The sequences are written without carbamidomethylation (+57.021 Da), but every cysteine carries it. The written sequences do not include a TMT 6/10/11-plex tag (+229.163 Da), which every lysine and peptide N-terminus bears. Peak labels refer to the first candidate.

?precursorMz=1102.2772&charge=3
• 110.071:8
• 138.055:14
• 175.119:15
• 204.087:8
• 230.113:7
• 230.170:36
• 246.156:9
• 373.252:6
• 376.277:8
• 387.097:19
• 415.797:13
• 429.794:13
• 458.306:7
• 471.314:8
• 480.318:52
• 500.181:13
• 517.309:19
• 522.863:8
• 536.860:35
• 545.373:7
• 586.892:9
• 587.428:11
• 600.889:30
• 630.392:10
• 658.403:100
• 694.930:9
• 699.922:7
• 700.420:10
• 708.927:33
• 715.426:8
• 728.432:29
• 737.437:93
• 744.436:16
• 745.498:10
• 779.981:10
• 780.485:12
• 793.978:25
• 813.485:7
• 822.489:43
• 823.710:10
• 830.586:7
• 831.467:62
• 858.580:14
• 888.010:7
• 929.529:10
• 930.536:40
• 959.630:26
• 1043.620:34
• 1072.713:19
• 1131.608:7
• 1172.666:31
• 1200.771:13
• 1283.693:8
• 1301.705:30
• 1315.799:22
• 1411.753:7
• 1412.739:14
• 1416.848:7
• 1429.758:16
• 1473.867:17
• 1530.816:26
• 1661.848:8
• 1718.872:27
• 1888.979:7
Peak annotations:
175.119 → y1
230.113 → internal-TQ
230.170 → intact tag
246.156 → y2
373.252 → b3^2
429.794 → b4^2
471.314 → b5-H2O^2
480.318 → b5^2
517.309 → y5
536.860 → b6^2
587.428 → b1
600.889 → b7^2
630.392 → y6
658.403 → b8^2
699.922 → b9-H2O^2
700.420 → b9-H2O^2+i
708.927 → b9^2
728.432 → b10-H2O^2
737.437 → b10^2
744.436 → y7
745.498 → b3
793.978 → b11^2
813.485 → b12-H2O^2
822.489 → b12^2
830.586 → a4
831.467 → y8
858.580 → b4
888.010 → b13^2
929.529 → b14-H2O^2
930.536 → y9
959.630 → b5
1043.620 → y10
1072.713 → b6
1131.608 → b17^2
1172.666 → y11
1200.771 → b7
1283.693 → y12-H2O
1301.705 → y12
1315.799 → b8
1411.753 → y13-H2O
1412.739 → y13-NH3
1416.848 → b9
1429.758 → y13
1473.867 → b10
1530.816 → y14
1661.848 → y15
1718.872 → y16
1888.979 → y18
First choice: KGTITIQDTGIGMTQEELVSNLGTIAR (very strong, 99%)
Formula: C136[13C]8H248N36[15N]2O47S
Error: -0.5 ppm
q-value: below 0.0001
Organism: Mus musculus
Measured neutral mass: 3303.810 Da
Residues whose order the peaks leave open: G2-T3, G23-I25

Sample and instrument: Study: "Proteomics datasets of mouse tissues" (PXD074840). The biological material was derived from Mus musculus. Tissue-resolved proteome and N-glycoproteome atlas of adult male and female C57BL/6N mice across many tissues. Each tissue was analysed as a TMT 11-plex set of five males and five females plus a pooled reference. The sample: strain: C57BL/6N; sex: male and female mixed in TMT set. Digestion protease: trypsin. The instrument in this experiment was Orbitrap Exploris 240; ions were fragmented by HCD.